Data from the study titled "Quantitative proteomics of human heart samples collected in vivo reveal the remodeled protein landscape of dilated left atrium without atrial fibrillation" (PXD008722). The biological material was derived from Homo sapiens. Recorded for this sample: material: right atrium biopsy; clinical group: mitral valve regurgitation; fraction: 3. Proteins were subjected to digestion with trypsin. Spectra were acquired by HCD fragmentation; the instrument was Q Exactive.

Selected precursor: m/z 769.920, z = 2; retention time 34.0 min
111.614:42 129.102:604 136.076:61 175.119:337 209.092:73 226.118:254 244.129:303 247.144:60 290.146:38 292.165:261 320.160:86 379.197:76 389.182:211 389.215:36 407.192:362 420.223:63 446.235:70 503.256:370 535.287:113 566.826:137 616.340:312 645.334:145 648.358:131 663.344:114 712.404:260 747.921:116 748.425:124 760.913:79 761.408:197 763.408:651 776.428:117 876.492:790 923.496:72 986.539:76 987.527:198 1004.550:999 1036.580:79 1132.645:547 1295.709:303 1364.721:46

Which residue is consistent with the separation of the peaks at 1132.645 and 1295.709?
Difference 163.064, in line with tyrosine (Y) (residue mass 163.063).

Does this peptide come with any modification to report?
Nope.

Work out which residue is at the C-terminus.
Arginine, written R.

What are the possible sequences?
DKYKQLFLGGVDR (99%)

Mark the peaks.
m/z 1004.550: y9
m/z 876.492: y8
m/z 763.408: y7
m/z 1132.645: y10
m/z 503.256: y5
m/z 407.192: b3
m/z 175.119: y1
m/z 616.340: y6
m/z 244.129: b2
m/z 1295.709: y11
m/z 292.165: internal KY
m/z 712.404: y12(2+)
m/z 226.118: b2-18
m/z 389.182: b3-18
m/z 987.527: y9-17
m/z 761.408: precursor-17(2+)
m/z 645.334: b5-18
m/z 566.826: y10(2+)
m/z 648.358: y11(2+)
m/z 776.428: b6
m/z 663.344: b5
m/z 535.287: b4
m/z 1036.580: b8
m/z 760.913: precursor-18(2+)
m/z 986.539: y9-18
m/z 379.197: a3
m/z 923.496: b7
m/z 446.235: y4
m/z 420.223: internal YKQ
m/z 136.076: imm Y
m/z 1364.721: b12
m/z 290.146: y2
m/z 389.215: y3

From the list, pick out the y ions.
y1, y2, y3, y4, y5, y6, y7, y8, y9, y10, y11 and y12.

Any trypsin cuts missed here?
Total missed: 2 (after K2 and K4).

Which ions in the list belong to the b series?
b2, b3, b4, b5, b6, b7, b8 and b12.